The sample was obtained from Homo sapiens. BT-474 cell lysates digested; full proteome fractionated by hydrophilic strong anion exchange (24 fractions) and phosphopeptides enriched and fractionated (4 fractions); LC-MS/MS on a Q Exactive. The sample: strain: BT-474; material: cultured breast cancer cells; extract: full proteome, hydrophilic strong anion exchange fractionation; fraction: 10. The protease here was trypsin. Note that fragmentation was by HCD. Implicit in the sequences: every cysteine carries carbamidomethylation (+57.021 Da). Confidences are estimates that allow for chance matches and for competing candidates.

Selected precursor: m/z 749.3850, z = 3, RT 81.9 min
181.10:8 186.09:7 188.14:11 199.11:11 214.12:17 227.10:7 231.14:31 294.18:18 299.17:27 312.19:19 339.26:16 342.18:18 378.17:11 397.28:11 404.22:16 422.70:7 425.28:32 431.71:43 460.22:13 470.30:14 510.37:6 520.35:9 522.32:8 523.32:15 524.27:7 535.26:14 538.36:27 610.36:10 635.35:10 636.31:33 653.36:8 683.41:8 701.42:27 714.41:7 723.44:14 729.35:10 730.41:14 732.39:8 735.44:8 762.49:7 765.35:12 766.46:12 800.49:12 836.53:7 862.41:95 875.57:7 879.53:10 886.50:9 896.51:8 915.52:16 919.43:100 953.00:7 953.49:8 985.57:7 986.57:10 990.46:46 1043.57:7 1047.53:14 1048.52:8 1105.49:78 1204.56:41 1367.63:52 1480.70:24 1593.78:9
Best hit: [Carbamyl]-IGQPTLLLYVDAGPETMTQR
ID confidence: confident, 99%
Other candidates: none
Elemental formula: C98H160N26O32S | Observed mass: 2245.133 Da | Stretches of unproven order: I1-G2, P4-L6, T18-R20
Matched peaks:
- y3, 404.22
- y4, 535.26
- y5, 636.31
- y6, 765.35
- y7, 862.41
- y7 2+, 431.71
- y8, 919.43
- y8 2+, 460.22
- y9, 990.46
- y10, 1105.49
- y11, 1204.56
- y12, 1367.63
- y13, 1480.70
- y14, 1593.78
- y17 2+, 953.00
- b2, 214.12
- b3, 342.18
- b6, 653.36
- b8, 879.53
- y7-H2O 2+, 422.70
- b6-H2O, 635.35
- int PT-H2O, 181.10
- int GQ, 186.09
- int PT, 199.11
- int PE, 227.10
- int PTL-H2O, 294.18
- int PTL, 312.19
- int YVD, 378.17
- int PTLL, 425.28
- int PTLLL, 538.36
- int PTLLLY, 701.42